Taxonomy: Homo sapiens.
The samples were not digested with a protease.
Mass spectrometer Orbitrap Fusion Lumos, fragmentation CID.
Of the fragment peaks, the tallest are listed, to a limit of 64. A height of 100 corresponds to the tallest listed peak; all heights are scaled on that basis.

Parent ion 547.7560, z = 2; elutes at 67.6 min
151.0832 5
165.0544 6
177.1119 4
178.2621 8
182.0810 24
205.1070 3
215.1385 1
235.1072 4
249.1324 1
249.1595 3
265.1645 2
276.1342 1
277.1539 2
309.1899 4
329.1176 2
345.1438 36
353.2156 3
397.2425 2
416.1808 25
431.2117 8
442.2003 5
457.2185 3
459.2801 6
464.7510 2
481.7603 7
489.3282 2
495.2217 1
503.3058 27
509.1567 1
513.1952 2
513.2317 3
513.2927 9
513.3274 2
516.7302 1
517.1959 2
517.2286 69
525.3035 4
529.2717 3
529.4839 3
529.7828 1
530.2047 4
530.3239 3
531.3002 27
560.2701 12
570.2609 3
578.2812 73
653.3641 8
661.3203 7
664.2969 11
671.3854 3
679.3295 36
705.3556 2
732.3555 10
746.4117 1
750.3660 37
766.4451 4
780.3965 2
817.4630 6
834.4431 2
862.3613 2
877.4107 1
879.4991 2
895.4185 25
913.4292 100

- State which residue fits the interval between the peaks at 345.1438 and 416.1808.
  The observed gap, 71.0370, agrees with the residue mass of alanine (A), 71.0371.

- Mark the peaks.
  182.0810 y1 +Y; 345.1438 y2 +Y; 416.1808 y3 +A; 517.2286 y4 +T; 664.2969 y5 +F; 215.1385 b2 +LT; 431.2117 b4 +DT; 578.2812 b5 +F; 679.3295 b6 +T; 750.3660 b7 +A; 913.4292 b8 +Y; 862.3613 y7-H2O; 560.2701 b5-H2O; 661.3203 b6-H2O; 732.3555 b7-H2O; 895.4185 b8-H2O; 235.1072 internal AY

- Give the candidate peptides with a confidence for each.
  - LTDTFTAYY 0.99

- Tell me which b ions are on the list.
  b2, b4, b5, b6, b7 and b8.

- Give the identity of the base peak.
  What appears at m/z 913.4292 is b8, namely the first 8 residues (LTDTFTAY), charge 1+.

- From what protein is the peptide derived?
  Tubulin polyglutamylase complex subunit 2 (TPGS2, Q68CL5), residues 185 to 193.

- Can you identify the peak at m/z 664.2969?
  At m/z 664.2969: y5, corresponding to the last 5 residues (FTAYY), charge 1+.